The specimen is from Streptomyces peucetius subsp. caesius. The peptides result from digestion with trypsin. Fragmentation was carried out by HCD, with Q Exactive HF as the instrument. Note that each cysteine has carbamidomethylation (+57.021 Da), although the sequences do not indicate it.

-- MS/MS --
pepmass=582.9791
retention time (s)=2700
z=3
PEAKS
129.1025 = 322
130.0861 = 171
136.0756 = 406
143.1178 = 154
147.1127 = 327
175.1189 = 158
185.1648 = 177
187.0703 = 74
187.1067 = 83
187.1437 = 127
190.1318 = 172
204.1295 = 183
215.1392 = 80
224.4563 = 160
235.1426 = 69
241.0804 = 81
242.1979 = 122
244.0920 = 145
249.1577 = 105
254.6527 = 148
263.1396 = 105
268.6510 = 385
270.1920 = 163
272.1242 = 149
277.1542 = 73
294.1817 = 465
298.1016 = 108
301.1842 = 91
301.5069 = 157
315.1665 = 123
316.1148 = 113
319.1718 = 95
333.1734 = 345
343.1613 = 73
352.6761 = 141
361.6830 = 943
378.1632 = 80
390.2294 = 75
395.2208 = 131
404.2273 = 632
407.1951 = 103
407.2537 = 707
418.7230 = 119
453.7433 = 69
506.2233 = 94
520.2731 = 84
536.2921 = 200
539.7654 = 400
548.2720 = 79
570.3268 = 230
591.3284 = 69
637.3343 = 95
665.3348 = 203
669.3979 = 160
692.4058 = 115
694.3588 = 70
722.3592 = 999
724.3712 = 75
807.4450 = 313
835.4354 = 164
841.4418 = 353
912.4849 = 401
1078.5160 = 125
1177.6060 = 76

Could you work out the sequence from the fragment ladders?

Precursor (3+) at m/z 582.9791: neutral mass 1745.915 Da.

y ladder (C-terminus first), start = water + proton (19.018):
y1 147.1127: +128.0949 = K
y2 294.1817: +147.0690 = F
y4 570.3268: +276.1451 = a gap that could be L/I + Y
y5 669.3979: +99.0711 = V
y7 841.4418: +172.0439 = a gap that could be D + G
y8 912.4849: +71.0431 = A
How far from the last y ion to MH+? 834.44 = a gap that this step does not resolve

With a proton (1.007) as the starting point, the b ladder from the N-terminus reads:
b2 270.1920: +269.1847 = a gap that could be L/I + R
b3 407.2537: +137.0617 = H
b4 536.2921: +129.0384 = E
b5 665.3348: +129.0427 = E
b6 722.3592: +57.0244 = G
b7 835.4354: +113.0762 = L/I
b? 1078.5160: +243.0806 = a gap that could be D + Q, or E + N

Together the steps give <gap 269.1847>HEEGLA<gap 172.0439>V<gap 276.1451>FK, with each open stretch written as its mass. L is written for L/I.

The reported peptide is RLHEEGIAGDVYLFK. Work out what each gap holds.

The gap of 269.1847 is RL, calculated 269.185.
The gap of 172.0439 is GD, calculated 172.048.
The gap of 276.1451 is YL, calculated 276.147.
Its calculated mass is 1745.910 Da, and the precursor gives 1745.915.

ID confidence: confident
Fragment annotation:
* 129.1025 = y(1)-H2O
* 130.0861 = y(1)-NH3
* 136.0756 = Y immonium
* 147.1127 = y(1)
* 187.0703 = int. EG
* 204.1295 = b(3) 2+
* 235.1426 = int. VY-CO
* 242.1979 = a(2)
* 244.0920 = int. AGD
* 263.1396 = int. VY
* 268.6510 = b(4) 2+
* 270.1920 = b(2)
* 272.1242 = int. GDV
* 277.1542 = y(2)-NH3
* 294.1817 = y(2)
* 298.1016 = int. EEG-H2O
* 316.1148 = int. EEG
* 333.1734 = b(5) 2+
* 343.1613 = int. AGDV
* 352.6761 = b(6)-H2O 2+
* 361.6830 = b(6) 2+
* 378.1632 = int. DVY
* 390.2294 = b(3)-NH3
* 407.2537 = b(3)
* 453.7433 = b(8) 2+
* 536.2921 = b(4)
* 539.7654 = b(10) 2+
* 570.3268 = y(4)
* 665.3348 = b(5)
* 669.3979 = y(5)
* 694.3588 = a(6)
* 722.3592 = b(6)
* 807.4450 = a(7)
* 835.4354 = b(7)
* 841.4418 = y(7)
* 912.4849 = y(8)
* 1078.5160 = b(10)
* 1177.6060 = b(11)